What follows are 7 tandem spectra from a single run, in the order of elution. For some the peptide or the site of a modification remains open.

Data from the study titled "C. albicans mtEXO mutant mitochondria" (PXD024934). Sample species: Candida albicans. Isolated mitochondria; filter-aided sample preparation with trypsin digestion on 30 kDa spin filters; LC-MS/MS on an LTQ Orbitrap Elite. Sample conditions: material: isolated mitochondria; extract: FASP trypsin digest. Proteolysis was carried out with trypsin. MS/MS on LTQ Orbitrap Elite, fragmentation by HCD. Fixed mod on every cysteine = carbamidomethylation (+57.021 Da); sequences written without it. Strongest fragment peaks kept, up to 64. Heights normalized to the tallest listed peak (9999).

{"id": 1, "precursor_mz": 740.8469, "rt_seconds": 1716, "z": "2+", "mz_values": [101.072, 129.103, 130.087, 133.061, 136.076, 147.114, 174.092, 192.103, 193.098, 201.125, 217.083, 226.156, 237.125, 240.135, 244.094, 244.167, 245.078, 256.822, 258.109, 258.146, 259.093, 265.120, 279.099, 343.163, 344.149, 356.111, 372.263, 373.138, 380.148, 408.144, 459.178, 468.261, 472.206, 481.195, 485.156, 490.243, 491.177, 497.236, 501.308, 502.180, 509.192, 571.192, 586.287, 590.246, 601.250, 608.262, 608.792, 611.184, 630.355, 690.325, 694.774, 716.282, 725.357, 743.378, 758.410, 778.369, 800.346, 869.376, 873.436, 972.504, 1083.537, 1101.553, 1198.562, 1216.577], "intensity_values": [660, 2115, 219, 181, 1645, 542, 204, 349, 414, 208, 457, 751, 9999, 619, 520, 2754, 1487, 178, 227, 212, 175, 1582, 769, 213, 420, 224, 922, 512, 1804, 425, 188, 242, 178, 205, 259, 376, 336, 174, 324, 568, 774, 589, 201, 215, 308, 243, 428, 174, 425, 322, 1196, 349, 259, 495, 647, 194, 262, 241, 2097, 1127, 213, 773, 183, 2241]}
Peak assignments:
y1 +K: 147.114
y2 +P: 244.167
y3 +K: 372.263
y4 +E: 501.308
y5 +E: 630.355
y6 +Q: 758.410
y7 +D: 873.436
y8 +V: 972.504
y9 +E: 1101.553
y10 +D: 1216.577
y10^2+: 608.792
y11^2+ +Y: 690.325
b2 +TY: 265.120
b3 +D: 380.148
b4 +E: 509.192
b5 +V: 608.262
y1-H2O: 129.103
y1-NH3: 130.087
y2-H2O: 226.156
y9-H2O: 1083.537
y10-H2O: 1198.562
b4-H2O: 491.177
b5-H2O: 590.246
a2: 237.125
a4: 481.195
internal-DE-CO: 217.083
internal-EK-H2O: 240.135
internal-DQ: 244.094
internal-DE: 245.078
internal-QE: 258.109
internal-EK: 258.146
internal-EE: 259.093
internal-YD: 279.099
internal-VDQ: 343.163
internal-DEV: 344.149
internal-DQE: 373.138
internal-YDE: 408.144
internal-DEVD: 459.178
internal-EVDQ: 472.206
internal-DQEE: 502.180
Imm-Q: 101.072
Imm-Y: 136.076
Candidate sequences: {"TYDEVDQEEKPK": "99%"}
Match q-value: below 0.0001
Precursor neutral mass: 1479.679 Da
Stretches of unproven order: none

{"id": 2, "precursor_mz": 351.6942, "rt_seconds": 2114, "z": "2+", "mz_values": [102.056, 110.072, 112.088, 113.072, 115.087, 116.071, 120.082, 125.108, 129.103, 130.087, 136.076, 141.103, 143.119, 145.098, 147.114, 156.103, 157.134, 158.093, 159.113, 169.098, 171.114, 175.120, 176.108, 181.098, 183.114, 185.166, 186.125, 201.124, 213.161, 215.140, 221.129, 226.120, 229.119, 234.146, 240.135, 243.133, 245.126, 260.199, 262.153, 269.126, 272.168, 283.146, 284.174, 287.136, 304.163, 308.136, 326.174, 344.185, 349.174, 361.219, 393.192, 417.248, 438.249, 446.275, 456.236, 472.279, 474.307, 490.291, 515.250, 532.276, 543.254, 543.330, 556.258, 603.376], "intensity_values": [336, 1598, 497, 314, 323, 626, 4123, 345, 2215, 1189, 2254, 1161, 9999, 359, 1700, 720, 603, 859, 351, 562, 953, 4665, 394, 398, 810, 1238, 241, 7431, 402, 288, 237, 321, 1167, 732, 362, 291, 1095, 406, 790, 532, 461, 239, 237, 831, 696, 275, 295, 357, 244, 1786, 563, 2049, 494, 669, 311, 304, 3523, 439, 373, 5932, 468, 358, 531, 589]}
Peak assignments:
y1 +K: 147.114
y5: 532.276
b2 +AV: 171.114
y1-H2O: 129.103
y1-NH3: 130.087
y5-NH3: 515.250
a2: 143.119
Imm-E: 102.056
Candidate sequences: {"AVEAANK": "45%"}
Precursor neutral mass: 701.374 Da

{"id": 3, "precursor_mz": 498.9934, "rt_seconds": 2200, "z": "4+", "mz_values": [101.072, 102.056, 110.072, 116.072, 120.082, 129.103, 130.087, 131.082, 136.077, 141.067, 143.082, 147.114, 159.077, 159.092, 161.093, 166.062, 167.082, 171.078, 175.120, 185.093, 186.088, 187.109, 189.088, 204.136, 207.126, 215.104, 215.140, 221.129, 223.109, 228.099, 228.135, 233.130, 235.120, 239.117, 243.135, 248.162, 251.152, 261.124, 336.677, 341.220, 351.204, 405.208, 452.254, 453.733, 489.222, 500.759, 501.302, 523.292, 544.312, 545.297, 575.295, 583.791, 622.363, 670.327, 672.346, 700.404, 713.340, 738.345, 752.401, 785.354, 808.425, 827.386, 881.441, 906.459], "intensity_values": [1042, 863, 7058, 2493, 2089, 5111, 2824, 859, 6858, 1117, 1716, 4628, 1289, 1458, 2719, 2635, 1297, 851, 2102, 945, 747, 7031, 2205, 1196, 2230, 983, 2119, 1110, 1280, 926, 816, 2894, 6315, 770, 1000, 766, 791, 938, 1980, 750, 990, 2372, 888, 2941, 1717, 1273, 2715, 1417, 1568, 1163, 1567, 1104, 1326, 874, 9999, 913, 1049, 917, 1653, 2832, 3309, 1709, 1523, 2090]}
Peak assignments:
y1 +R: 175.120
y5: 575.295
y6 +P: 672.346
y6^2+: 336.677
y7^2+ +H: 405.208
y8 +P: 906.459
y8^2+: 453.733
y10^2+ +PY: 583.791
b2 +AN: 186.088
b7: 713.340
b8 +N: 827.386
Imm-Q: 101.072
Imm-H: 110.072
Imm-Y: 136.077
Candidate sequences: {"ANLHGYGNPYPHPSQGQR": "90%"}
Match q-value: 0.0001
Precursor neutral mass: 1991.944 Da
Stretches of unproven order: A1-N2, L3-G7, P9-Y10, S14-Q17

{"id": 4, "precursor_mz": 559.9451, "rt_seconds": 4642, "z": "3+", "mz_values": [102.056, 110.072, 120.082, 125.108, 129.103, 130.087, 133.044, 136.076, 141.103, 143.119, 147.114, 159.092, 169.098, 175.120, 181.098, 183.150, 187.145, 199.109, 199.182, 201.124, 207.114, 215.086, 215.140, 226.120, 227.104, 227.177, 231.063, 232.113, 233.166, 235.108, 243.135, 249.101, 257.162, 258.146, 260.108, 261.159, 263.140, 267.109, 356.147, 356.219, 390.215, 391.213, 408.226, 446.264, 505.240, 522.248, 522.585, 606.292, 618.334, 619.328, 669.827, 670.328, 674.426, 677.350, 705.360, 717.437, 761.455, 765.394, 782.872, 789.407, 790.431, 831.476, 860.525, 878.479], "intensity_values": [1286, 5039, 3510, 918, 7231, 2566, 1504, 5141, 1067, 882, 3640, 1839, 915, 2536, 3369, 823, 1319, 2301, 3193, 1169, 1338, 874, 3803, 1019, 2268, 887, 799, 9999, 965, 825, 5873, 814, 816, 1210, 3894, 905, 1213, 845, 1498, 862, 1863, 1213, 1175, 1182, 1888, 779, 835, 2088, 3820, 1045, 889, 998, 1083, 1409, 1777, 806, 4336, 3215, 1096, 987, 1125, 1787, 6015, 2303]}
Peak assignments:
y1 +K: 147.114
y3 +GW: 390.215
y4 +D: 505.240
y5 +T: 606.292
y6 +V: 705.360
y11^2+: 669.827
y13^2+ +PE: 782.872
y13^3+: 522.248
y1-H2O: 129.103
y1-NH3: 130.087
y7-H2O^2+: 408.226
a2: 183.150
Imm-E: 102.056
Imm-F: 120.082
Imm-W: 159.092
y13^3+ iso1: 522.585
y11^2+ iso1: 670.328
Candidate sequences: {"IPEEFDNKVTDGWK": "99%"}
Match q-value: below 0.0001
Precursor neutral mass: 1676.813 Da
Stretches of unproven order: P2-E3, E4-K8, G12-W13

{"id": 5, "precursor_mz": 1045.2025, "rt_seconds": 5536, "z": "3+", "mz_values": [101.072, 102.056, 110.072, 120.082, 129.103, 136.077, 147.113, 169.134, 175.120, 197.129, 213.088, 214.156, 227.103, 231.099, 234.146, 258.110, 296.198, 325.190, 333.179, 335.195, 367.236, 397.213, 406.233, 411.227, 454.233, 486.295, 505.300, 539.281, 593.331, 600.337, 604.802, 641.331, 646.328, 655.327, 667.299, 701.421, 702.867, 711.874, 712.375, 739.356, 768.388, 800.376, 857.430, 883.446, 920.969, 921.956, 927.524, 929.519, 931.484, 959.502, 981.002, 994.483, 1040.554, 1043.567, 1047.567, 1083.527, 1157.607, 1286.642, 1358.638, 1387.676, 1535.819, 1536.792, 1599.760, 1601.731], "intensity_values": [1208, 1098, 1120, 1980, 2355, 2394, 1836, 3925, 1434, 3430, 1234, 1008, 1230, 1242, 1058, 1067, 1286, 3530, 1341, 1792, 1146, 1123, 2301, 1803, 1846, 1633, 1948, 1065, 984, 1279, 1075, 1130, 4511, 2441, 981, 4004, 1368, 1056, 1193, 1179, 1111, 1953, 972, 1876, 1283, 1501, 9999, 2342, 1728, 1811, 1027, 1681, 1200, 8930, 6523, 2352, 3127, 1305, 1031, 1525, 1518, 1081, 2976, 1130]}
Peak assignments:
y1 +K: 147.113
y2 +S: 234.146
y3 +T: 335.195
y4 +A: 406.233
y5 +V: 505.300
y7 +PV: 701.421
y9 +PE: 927.524
y11 +TE: 1157.607
y12 +E: 1286.642
y13 +T: 1387.676
y17^2+: 920.969
b4: 397.213
b7 +VDQ: 739.356
b11: 1083.527
y1-H2O: 129.103
b10-H2O: 994.483
internal-PVV: 296.198
internal-PVQ: 325.190
internal-PVVA: 367.236
internal-PVVD: 411.227
internal-PVQE: 454.233
internal-PVVDQ: 539.281
internal-PEPVVA: 593.331
Imm-Q: 101.072
Imm-E: 102.056
Candidate sequences: {"AEPVVDQTTAAPIPVQETETEPEPVVATSK": "90%"}
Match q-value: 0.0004
Precursor neutral mass: 3132.586 Da
Stretches of unproven order: A1-V4, V5-Q7, T8-A11, P12-I13, P14-E17, T20-E21, P22-E23, P24-V25

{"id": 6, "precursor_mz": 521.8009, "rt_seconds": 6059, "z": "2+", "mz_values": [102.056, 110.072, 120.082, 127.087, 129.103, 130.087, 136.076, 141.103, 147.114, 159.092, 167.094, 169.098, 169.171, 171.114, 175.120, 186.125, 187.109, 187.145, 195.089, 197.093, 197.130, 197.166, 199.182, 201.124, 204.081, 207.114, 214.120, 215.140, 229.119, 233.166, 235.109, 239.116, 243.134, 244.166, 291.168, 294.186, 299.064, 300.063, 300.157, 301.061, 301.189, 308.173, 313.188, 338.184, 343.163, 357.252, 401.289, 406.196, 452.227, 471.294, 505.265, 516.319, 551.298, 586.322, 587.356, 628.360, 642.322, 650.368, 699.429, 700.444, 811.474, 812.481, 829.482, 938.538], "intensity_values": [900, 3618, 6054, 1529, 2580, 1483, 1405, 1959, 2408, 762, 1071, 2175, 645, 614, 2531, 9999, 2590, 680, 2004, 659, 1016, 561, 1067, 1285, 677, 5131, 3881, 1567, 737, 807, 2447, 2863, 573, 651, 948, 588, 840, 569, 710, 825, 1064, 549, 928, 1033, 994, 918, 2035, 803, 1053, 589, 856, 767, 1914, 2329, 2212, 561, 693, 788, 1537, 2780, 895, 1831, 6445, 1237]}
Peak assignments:
y1 +R: 175.120
y3 +LI: 401.289
y4 +D: 516.319
y5 +A: 587.356
y6 +L: 700.444
y7 +E: 829.482
b2 +NV: 214.120
b3 +E: 343.163
y7-H2O: 811.474
b2-NH3: 197.093
a2: 186.125
internal-LAD: 300.157
Imm-E: 102.056
Candidate sequences: {"NVELADLIR": "99%"}
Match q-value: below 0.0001
Precursor neutral mass: 1041.587 Da
Stretches of unproven order: N1-V2
Likely co-fragmented peptide: THVNVVVIGHVDSGK/3 at m/z 520.96, with y1 147.114, b2 239.116, y3 291.168, b3 338.184, y4 406.196, b4 452.227, y5 505.265, b5 551.298, y6 642.322, b6 650.368

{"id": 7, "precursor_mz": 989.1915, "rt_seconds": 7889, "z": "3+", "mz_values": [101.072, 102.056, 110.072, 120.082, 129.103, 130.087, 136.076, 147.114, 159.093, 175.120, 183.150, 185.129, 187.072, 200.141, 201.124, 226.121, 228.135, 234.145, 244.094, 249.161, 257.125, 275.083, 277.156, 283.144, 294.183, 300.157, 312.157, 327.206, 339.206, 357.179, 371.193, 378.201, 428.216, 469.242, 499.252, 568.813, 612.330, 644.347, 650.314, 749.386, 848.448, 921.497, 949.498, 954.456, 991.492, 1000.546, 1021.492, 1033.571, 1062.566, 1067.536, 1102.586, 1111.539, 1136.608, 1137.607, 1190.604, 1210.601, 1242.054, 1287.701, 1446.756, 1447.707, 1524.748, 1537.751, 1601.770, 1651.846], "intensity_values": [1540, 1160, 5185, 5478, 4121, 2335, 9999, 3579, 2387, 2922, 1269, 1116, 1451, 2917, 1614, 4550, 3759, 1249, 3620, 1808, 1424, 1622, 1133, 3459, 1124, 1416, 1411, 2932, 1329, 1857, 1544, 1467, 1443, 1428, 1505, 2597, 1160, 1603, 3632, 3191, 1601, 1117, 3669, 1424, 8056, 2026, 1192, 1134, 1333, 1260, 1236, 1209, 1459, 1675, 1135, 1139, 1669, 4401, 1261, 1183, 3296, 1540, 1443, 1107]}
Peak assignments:
y1 +K: 147.114
y4 +SSG: 378.201
y7 +GSQ: 650.314
y8 +V: 749.386
y9 +V: 848.448
y10 +T: 949.498
y11 +I: 1062.566
y13 +PQ: 1287.701
y13^2+: 644.347
b3 +LQD: 357.179
b4 +A: 428.216
b6 +LA: 612.330
y1-H2O: 129.103
y1-NH3: 130.087
internal-LGG: 228.135
internal-DAL: 300.157
internal-PVD: 312.157
internal-LPQ: 339.206
internal-DALA: 371.193
internal-PLGGGS: 469.242
Imm-Q: 101.072
Candidate sequences: {"LQDALAPLGGGSSSPVDLPQITVVGSQSSGK": "90%"}
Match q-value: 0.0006
Precursor neutral mass: 2964.553 Da
Stretches of unproven order: L1-D3, L5-A6, P7-L18, P19-Q20, G25-Q27, S28-G30